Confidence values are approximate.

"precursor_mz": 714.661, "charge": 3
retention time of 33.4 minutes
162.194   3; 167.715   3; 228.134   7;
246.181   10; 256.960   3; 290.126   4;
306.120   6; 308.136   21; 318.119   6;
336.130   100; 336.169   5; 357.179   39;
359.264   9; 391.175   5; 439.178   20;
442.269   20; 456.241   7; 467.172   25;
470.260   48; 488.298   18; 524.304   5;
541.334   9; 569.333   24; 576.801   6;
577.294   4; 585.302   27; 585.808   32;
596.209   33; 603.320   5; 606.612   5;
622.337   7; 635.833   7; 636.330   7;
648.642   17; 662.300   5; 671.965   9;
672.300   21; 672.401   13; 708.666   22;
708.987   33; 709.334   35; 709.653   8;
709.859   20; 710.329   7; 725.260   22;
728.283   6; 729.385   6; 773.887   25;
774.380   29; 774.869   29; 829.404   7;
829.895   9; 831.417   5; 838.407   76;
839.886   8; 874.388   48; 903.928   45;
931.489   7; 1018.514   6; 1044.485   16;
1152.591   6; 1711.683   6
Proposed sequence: (pyro)-QSHMEEFTPPSREDRNAK - 90%
Formula: C89H136N28O32S
Explained intensity: 53%
Taxon: Homo sapiens
Precursor neutral mass: 2140.961 Da
Peak assignments: {"308.136": "a3", "318.119": "b3-H2O", "336.130": "b3", "439.178": "a4", "467.172": "b4", "488.298": "y4", "576.801": "y10-NH3 2+", "585.302": "y10 2+", "585.808": "y10 2+ isotope", "596.209": "b5", "603.320": "y5", "635.833": "y11 2+", "636.330": "y11 2+ isotope", "648.642": "y16 3+", "708.666": "precursor-H2O 3+", "708.987": "precursor-NH3 3+", "725.260": "b6", "773.887": "y13 2+", "829.404": "y14-H2O 2+", "829.895": "y14-NH3 2+", "838.407": "y14 2+", "903.928": "y15 2+", "1152.591": "y10-NH3"}

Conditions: The sample was sourced from Homo sapiens. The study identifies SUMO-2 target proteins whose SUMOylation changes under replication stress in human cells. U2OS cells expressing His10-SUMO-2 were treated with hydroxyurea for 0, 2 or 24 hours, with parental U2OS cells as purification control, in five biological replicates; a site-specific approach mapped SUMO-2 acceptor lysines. Sample details: strain: U2OS; treatment: hydroxyurea; time: 24 h; extract: His10-SUMO-2 conjugate purification (denaturing). Digest: trypsin. Which fragmentation method? HCD.